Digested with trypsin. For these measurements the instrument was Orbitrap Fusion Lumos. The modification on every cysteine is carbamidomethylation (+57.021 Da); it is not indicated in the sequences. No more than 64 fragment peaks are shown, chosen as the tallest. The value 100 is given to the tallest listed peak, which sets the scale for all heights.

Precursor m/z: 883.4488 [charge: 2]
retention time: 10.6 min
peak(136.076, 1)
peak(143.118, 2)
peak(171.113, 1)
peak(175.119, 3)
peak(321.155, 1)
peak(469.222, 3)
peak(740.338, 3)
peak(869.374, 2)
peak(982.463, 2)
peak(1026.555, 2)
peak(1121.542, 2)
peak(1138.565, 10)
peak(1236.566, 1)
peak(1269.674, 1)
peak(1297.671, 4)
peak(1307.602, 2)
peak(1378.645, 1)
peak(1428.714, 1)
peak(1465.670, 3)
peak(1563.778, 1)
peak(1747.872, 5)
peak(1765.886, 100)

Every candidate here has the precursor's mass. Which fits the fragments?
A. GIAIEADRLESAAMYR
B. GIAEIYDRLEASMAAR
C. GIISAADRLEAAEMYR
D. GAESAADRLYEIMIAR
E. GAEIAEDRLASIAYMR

Option C: GIISAADRLEAAEMYR. Matching b and y ions: 5 for A, 2 for B, 10 for C, 1 for D and 3 for E.

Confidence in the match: 99%
Ions assigned: Y immonium at 136.08 | a2+ at 143.12 | b2+ at 171.11 | y1+ at 175.12 | y2-NH3+ at 321.16 | y3+ at 469.22 | y6+ at 740.34 | y7+ at 869.37 | y8+ at 982.46 | b10+ at 1026.56 | y9-NH3+ at 1121.54 | y9+ at 1138.57 | y10-NH3+ at 1236.57 | a13+ at 1269.67 | b13+ at 1297.67 | y11-NH3+ at 1307.60 | y12-NH3+ at 1378.65 | b14+ at 1428.71 | y13-NH3+ at 1465.67 | precursor+ at 1765.89